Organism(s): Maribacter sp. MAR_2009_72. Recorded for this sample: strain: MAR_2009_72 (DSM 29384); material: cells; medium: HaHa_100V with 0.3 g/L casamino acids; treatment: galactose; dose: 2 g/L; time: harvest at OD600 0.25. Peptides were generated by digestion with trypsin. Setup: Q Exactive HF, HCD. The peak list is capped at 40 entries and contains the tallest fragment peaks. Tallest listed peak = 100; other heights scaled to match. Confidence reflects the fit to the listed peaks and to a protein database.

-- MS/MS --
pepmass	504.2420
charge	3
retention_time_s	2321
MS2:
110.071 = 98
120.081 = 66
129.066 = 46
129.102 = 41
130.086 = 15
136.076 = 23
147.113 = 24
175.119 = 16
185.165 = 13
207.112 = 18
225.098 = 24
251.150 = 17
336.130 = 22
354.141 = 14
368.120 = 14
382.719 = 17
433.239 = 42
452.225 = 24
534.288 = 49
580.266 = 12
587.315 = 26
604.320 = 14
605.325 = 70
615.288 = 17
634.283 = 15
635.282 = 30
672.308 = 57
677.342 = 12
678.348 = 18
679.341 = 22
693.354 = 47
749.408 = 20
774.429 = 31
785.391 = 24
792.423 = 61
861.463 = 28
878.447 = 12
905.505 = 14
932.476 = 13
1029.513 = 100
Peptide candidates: {"GAESHPFLGYNYR": "99%"}
Mods: none | Precursor mass error: +2.7 ppm | Bond coverage: 7 of 12 | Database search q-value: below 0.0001 | Residues whose order the peaks leave open: G1-A2, E3-H5, P6-F7, N11-Y12
Matched peaks: 110.071 = imm(H), 120.081 = imm(F), 129.066 = b2, 136.076 = imm(Y), 175.119 = y1, 336.130 = internal-ESH-H2O, 354.141 = internal-ESH, 452.225 = y3, 615.288 = y4, 672.308 = y5, 785.391 = y6, 1029.513 = y8